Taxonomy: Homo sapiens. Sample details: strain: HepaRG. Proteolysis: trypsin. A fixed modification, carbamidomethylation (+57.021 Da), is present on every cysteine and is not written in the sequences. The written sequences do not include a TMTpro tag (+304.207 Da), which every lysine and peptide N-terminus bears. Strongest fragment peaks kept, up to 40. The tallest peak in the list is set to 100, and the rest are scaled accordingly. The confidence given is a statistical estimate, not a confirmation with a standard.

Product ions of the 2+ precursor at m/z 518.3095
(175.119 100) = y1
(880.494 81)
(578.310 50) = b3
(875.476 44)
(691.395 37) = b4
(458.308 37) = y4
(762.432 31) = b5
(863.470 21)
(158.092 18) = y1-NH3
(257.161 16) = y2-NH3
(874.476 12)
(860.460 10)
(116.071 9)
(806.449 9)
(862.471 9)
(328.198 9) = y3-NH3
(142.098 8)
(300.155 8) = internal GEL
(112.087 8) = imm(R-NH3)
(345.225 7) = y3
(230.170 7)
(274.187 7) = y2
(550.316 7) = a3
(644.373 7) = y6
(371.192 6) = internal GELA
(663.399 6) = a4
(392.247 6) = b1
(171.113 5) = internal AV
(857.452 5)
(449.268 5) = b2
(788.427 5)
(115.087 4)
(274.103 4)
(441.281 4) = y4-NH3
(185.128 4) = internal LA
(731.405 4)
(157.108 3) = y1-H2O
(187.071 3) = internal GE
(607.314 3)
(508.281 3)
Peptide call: SGELAVR
Confidence in the match: firm, 99%
Mods: only the fixed ones
Chemical formula: C38[13C]7H79N11[15N]2O14
Calculated mass: 1034.6045 Da
Share of listed intensity explained: 62%
Backbone bonds with an ion: 6 of 6
Source protein: Very long-chain specific acyl-CoA dehydrogenase, mitochondrial (ACADVL, P49748)
Position in protein: 532-538
Taxon: Homo sapiens
Measured neutral mass: 1034.604 Da